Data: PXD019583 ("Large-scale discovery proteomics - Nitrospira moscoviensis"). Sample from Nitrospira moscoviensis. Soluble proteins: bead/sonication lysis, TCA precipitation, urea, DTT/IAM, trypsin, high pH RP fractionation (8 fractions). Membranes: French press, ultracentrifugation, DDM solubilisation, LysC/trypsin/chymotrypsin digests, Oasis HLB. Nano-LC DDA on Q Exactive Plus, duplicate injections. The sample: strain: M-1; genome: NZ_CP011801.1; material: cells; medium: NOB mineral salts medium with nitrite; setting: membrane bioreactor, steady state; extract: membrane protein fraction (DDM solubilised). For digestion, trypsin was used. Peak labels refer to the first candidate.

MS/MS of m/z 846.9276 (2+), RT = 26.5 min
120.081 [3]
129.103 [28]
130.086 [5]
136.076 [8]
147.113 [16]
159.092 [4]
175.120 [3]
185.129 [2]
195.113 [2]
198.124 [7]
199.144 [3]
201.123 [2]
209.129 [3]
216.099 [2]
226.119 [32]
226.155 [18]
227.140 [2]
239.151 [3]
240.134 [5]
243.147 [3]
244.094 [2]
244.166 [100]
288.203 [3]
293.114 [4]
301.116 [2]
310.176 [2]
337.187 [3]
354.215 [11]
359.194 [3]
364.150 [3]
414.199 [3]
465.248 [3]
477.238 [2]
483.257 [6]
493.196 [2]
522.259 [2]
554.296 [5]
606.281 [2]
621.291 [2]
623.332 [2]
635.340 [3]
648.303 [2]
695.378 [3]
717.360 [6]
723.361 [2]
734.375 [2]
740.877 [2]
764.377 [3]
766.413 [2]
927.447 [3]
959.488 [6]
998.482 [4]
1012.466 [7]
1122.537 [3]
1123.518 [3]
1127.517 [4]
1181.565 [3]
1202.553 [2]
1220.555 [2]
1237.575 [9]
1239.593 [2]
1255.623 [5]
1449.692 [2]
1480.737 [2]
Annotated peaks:
147.113  y1 +K
244.166  y2 +P
359.194  y3 +D
522.259  y4 +Y
635.340  y5 +L
764.377  y6 +E
927.447  y7 +Y
998.482  y8 +A
1127.517  y9 +E
1255.623  y10 +K
1480.737  y12 +PQ
740.877  y12^2
310.176  b3 +[+27.9949]-AIP
695.378  b6 +QKE
766.413  b7 +A
465.248  b8^2 +Y
1449.692  b12
129.103  y1-H2O
130.086  y1-NH3
226.155  y2-H2O
227.140  y2-NH3
195.113  b2-H2O
185.129  a2
198.124  internal-PQ-CO
226.119  internal-PQ
293.114  internal-YE
354.215  internal-PQK
364.150  internal-EAY
477.238  internal-AYEL
483.257  internal-PQKE
493.196  internal-EAYE
554.296  internal-PQKEA
717.360  internal-PQKEAY
136.076  immonium Y
ID: [+27.9949]-AIPQKEAYELYDPK
Reliability: 90%
Could also be: none close
Calculated monoisotopic mass: 1691.8407 Da
Precursor mass error: -0.0 ppm
Share of listed intensity explained: 77%
Bonds covered: 12 of 13
Protein match: Alginate export domain-containing protein (NITMOv2_4425, A0A0K2GIM6)
Protein's organism: Nitrospira moscoviensis
Measured neutral mass: 1691.841 Da
Order not shown by the fragments: A1-I2